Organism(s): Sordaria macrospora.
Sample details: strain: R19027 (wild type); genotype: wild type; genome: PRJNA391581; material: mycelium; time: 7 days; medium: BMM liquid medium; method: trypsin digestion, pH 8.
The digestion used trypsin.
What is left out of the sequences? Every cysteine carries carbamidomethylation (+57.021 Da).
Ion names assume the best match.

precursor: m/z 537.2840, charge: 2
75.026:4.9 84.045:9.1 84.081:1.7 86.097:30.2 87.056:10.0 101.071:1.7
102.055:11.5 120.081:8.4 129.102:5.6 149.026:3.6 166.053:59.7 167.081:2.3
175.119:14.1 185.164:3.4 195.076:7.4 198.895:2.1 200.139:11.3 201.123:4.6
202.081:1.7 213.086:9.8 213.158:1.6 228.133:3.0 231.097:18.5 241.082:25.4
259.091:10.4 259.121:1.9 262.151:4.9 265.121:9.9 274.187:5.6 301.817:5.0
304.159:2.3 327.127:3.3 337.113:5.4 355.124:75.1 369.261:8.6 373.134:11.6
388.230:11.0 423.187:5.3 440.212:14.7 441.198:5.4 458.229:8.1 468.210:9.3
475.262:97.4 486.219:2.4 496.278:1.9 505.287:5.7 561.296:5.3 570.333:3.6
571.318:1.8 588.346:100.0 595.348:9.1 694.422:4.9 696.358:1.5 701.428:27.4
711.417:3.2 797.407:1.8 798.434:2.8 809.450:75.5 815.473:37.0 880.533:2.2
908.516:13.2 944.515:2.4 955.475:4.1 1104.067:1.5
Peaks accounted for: 175.119 (y1); 274.187 (y2); 388.230 (y3); 475.262 (y4); 588.346 (y5); 701.428 (y6); 815.473 (y7); 944.515 (y8); 259.091 (b2); 373.134 (b3); 486.219 (b4); 570.333 (y5-H2O); 571.318 (y5-NH3); 241.082 (b2-H2O); 355.124 (b3-H2O); 468.210 (b4-H2O); 102.055 (a1); 231.097 (a2); 200.139 (int. NL-CO); 201.123 (int. LS); 202.081 (int. SN); 228.133 (int. NL); 84.045 (immonium E-H2O); 86.097 (immonium L/I); 87.056 (immonium N)
Assignment: EENLLSNVR
Probability correct: 0.99
Mods: none
Formula: C44H76N14O17
Calculated monoisotopic mass: 1072.5513 Da
Share of listed intensity explained: 63%
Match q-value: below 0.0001